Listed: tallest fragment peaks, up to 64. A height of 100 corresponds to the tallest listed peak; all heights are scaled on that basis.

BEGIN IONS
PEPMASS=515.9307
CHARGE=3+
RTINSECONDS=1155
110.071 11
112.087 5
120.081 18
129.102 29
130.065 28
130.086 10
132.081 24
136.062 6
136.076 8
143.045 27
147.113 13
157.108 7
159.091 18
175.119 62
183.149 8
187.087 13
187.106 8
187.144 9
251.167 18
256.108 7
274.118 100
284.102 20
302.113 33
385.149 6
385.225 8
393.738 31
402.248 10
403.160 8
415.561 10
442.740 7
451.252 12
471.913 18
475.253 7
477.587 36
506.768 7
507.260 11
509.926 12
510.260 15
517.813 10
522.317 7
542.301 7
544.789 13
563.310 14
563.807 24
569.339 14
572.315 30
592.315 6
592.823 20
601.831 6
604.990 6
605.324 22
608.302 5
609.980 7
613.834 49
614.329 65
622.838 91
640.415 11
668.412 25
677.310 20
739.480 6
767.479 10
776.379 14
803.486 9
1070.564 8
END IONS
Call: DWTLEDREGLRR (99%)
Formula: C65H104N22O22
Mass error: +0.5 ppm
Explained intensity: 59%
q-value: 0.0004
From protein: Glutamate--cysteine ligase (CCNA_03527, A0A0H3CDJ0)
Protein positions: 356-367
Order not fixed by the main ion series: L4-E5, R7-E8, G9-R11
Annotation:
y1: 175.119
y4++: 251.167
y6++: 393.738
y7++: 451.252
y9++: 572.315
y10++: 622.838
y10+++: 415.561
y11+++: 477.587
b2: 302.113
b3: 403.160
y1-H2O: 157.108
y6-NH3++: 385.225
y7-NH3++: 442.740
y8-H2O++: 506.768
y8-NH3++: 507.260
y9-H2O++: 563.310
y9-NH3++: 563.807
y10-H2O++: 613.834
y10-NH3++: 614.329
b2-H2O: 284.102
b3-H2O: 385.149
a2: 274.118
prec-H2O+++: 509.926
imm R-NH3: 112.087
imm W: 159.091
prec-H2O+++ isotope: 510.260

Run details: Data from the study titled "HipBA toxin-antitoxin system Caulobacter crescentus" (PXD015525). Sample origin: Caulobacter vibrioides NA1000. Experimental condition: strain: NA1000; material: cells; genotype: wild type; time: exponential phase; medium: PYE; extract: SCX fraction, IMAC phosphopeptide enrichment. Proteolysis was carried out with trypsin. Setup: Q Exactive, HCD.